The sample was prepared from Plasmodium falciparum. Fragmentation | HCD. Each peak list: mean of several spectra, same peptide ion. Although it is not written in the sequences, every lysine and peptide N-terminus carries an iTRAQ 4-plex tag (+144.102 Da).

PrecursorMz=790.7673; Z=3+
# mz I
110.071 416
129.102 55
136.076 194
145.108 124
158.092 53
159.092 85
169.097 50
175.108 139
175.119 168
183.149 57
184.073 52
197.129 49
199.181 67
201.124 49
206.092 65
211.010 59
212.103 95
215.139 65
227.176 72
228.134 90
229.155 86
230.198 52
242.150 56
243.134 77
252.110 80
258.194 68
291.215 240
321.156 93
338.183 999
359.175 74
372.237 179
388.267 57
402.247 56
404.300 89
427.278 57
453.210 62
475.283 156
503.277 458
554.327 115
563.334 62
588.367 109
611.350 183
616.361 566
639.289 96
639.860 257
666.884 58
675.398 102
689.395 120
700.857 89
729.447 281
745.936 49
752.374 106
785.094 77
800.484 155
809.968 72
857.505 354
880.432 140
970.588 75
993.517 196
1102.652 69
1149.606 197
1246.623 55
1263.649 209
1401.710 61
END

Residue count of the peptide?
The peptide has 19 residues.

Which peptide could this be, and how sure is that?
INMILAGLHNGVIQLWDYR (99%)

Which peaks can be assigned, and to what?
y1 (175.119) | y2 (338.183) | y3 (453.210) | y4 (639.289) | y5 (752.374) | y6 (880.432) | y7 (993.517) | y9 (1149.606) | y10 (1263.649) | y11²⁺ (700.857) | b1 (258.194) | b2 (372.237) | b3 (503.277) | b4 (616.361) | b5 (729.447) | b6 (800.484) | b7 (857.505) | b8 (970.588) | b9²⁺ (554.327) | b10²⁺ (611.350) | b11²⁺ (639.860) | b12²⁺ (689.395) | b13²⁺ (745.936) | b14²⁺ (809.968) | y1-NH3 (158.092) | y2-NH3 (321.156) | y10-NH3 (1246.623) | a1 (230.198) | a3 (475.283) | a4 (588.367) | precursor-NH3³⁺ (785.094) | int(IL-CO) (199.181) | int(IL) (227.176) | int(IQ) (242.150) | int(HN) (252.110) | int(NMI) (359.175) | immonium H (110.071) | immonium Y (136.076) | immonium W (159.092) | tag ion (145.108)

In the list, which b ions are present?
b1, b2, b3, b4, b5, b6, b7, b8, b9, b10, b11, b12, b13 and b14.